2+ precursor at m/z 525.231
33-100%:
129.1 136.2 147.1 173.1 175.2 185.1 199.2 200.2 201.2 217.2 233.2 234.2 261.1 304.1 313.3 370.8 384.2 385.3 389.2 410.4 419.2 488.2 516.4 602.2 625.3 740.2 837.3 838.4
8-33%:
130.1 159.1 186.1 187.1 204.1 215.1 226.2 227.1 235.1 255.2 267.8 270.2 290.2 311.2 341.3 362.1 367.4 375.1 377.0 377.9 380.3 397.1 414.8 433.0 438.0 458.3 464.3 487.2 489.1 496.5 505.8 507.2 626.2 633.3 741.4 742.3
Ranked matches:
#1 GGT(ph)EGARHGK, 99%
Modified residues: phosphorylation on T3; Molecular formula: C38H65N16O17P; Matched intensity: 21%; Observed mass: 1048.447 Da
Identified fragments: 147.1 (y1 +K), 204.1 (y2 +G), 341.3 (y3 +H), 625.3 (y6 +GAR), 313.3 (y6(2+)), 129.1 (y1-H2O), 837.3 (y8-H3PO4), 384.2 (b5-H3PO4), 397.1 (a4), 516.4 (prec-H2O(2+)), 626.2 (y6+i)

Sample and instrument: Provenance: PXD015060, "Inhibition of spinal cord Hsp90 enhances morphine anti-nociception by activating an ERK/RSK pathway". The sample comes from Mus musculus. Sample details: material: spinal cord lysate; extract: SDS-PAGE gel slice, in-gel trypsin digest. The spectra were recorded on Orbitrap Fusion Lumos. Fragments were measured at unit resolution, so match them within 0.5 m/z.